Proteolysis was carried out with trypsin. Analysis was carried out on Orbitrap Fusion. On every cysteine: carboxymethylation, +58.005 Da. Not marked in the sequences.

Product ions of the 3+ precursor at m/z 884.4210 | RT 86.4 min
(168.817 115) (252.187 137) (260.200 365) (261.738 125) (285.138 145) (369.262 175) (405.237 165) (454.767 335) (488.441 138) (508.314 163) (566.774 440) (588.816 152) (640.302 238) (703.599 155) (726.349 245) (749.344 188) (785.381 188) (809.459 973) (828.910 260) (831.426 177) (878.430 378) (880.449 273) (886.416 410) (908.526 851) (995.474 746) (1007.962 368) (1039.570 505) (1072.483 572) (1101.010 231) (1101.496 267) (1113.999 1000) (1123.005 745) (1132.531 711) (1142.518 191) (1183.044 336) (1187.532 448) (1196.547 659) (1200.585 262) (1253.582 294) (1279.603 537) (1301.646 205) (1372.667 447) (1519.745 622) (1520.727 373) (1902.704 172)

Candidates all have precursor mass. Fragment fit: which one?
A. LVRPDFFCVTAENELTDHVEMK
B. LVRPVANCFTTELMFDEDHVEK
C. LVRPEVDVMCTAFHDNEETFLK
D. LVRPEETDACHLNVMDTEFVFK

LVRPEVDVMCTAFHDNEETFLK, labeled C.

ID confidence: 0.99
Peak assignments:
  260.20 y_2
  285.14 FH internal
  369.26 b_3
  405.24 b_7²⁺
  454.77 b_8²⁺
  508.31 y_4
  566.77 y_9²⁺
  640.30 y_10²⁺
  726.35 y_12²⁺
  809.46 b_7
  828.91 b_14²⁺
  878.43 precursor-H2O³⁺
  880.45 y_7
  886.42 b_15²⁺
  908.53 b_8
  995.47 y_8
  1007.96 b_17²⁺
  1039.57 b_9
  1072.48 b_18²⁺
  1114.00 b_19-H2O²⁺
  1123.01 b_19²⁺
  1132.53 y_9
  1187.53 b_20-H2O²⁺
  1196.55 b_20²⁺
  1200.59 b_10
  1279.60 y_10
  1301.65 b_11
  1372.67 b_12
  1519.75 b_13